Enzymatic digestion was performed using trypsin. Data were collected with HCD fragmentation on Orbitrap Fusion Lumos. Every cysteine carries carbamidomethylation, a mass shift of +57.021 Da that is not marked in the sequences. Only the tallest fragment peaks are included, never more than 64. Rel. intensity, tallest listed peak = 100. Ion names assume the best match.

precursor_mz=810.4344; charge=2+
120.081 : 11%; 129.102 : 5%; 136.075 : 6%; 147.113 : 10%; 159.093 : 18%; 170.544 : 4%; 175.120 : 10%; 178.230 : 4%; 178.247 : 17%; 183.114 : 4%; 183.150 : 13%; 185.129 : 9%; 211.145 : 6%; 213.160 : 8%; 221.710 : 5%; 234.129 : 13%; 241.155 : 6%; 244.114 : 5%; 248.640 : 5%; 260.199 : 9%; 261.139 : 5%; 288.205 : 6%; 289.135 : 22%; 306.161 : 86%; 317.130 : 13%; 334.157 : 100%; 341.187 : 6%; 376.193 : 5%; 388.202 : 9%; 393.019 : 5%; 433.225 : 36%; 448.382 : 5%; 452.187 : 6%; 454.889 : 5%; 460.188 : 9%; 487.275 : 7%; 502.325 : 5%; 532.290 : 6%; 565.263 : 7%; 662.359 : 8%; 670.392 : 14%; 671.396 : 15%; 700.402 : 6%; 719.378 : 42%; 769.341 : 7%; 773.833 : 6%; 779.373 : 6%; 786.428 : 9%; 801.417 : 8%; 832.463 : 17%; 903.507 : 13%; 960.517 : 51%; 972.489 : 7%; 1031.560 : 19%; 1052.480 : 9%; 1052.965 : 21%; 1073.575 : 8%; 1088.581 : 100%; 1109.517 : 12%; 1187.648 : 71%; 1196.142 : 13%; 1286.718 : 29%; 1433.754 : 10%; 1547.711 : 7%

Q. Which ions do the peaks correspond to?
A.
1088.581  y11
334.157  b2
306.161  a2
1187.648  y12
960.517  y9
719.378  y6
433.225  b3
1286.718  y13
1031.560  y10
159.093  W immonium
832.463  y7
903.507  y8
120.081  F immonium
147.113  y1
185.129  internal AI
460.188  internal IGCE
260.199  y2
662.359  y5
532.290  b4
502.325  y4
129.102  y1-H2O

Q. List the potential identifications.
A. {"WFVVGAGAIGCELLK": "99%"}

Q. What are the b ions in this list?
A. b2, b3 and b4.

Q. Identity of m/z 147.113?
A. The identity of the m/z 147.113 peak is y1: the last residue (K), charge 1+.

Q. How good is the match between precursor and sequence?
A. Calc. m/z 810.4343, error +0.1 ppm.

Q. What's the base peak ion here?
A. What appears at m/z 1088.581 is y11, namely the last 11 residues (GAGAIGCELLK), charge 1+.